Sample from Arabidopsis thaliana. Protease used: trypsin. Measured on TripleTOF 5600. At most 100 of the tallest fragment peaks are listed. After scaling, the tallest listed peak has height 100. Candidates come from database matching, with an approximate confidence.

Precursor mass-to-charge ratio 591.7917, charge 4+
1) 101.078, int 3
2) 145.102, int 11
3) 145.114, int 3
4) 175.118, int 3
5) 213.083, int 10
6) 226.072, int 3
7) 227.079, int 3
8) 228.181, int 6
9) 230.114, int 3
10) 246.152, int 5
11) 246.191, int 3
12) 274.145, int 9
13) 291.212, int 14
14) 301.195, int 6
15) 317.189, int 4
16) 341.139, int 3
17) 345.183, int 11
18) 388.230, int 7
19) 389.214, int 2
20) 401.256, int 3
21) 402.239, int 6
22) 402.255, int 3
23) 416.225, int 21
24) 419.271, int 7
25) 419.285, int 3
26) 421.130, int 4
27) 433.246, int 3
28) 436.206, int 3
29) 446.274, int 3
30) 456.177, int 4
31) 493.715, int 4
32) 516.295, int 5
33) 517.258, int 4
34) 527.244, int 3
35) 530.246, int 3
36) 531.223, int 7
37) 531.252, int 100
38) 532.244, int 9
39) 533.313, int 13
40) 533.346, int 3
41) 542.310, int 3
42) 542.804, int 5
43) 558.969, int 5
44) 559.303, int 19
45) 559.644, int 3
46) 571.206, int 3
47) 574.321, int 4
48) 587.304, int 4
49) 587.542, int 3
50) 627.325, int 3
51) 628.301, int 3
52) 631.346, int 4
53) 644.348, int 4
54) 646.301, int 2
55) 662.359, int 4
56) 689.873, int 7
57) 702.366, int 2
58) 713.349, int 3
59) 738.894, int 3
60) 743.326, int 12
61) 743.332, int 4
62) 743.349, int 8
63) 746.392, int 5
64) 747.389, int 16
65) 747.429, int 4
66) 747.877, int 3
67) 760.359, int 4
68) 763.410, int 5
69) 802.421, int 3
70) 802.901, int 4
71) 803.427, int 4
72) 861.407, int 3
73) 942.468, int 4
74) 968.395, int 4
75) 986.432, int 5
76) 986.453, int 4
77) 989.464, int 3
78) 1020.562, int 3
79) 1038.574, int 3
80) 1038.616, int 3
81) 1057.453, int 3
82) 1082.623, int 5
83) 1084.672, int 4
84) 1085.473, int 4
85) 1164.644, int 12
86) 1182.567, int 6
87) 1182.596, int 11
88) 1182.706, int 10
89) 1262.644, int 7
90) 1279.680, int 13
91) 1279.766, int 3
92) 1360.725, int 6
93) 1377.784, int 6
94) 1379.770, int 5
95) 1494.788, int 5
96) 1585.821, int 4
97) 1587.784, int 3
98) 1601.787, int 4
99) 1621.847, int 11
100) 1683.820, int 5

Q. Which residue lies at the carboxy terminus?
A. K, that is, lysine.

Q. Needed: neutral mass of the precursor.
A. 2363.138 Da. Working: subtract the proton mass 1.00728 from the m/z, then multiply by 4.

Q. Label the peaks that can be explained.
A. 291.21 is y1, 317.19 is a2, 345.18 is b2, 388.23 is a3, 416.23 is b3, 419.27 is y2, 516.30 is y3-NH3, 531.25 is b4, 533.31 is y3, 574.32 is y7-NH3 2+, 587.54 is p-NH3 4+, 628.30 is b5, 631.35 is y8-H2O 2+, 644.35 is y4-H2O, 662.36 is y4, 689.87 is y9 2+, 743.33 is b6, 746.39 is y5-NH3, 747.39 is y10 2+, 763.41 is y5, 802.42 is y11-H2O 2+, 802.90 is y11-NH3 2+, 968.40 is b8-H2O, 986.43 is b8, 1085.47 is b9, 1164.64 is y7, 1262.64 is y8-NH3, 1279.68 is y8, 1360.73 is y9-H2O, 1621.85 is y11

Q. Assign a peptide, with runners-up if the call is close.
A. [iTRAQ4plex]-EAADPDQDVDK[iTRAQ4plex]ETENQK[iTRAQ4plex], probability 0.99

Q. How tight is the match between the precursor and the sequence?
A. From the calculated m/z, 591.7936, an error of -3.3 ppm follows.

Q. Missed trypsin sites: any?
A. 1, namely after K11.

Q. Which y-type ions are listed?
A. y1, y2, y3, y4, y5, y7, y8, y9, y10 and y11.

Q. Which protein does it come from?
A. Membrane protein of ER body 1 (MEB1, Q8W4P8), residues 345 to 361; it is shared, with other genes numbering 2.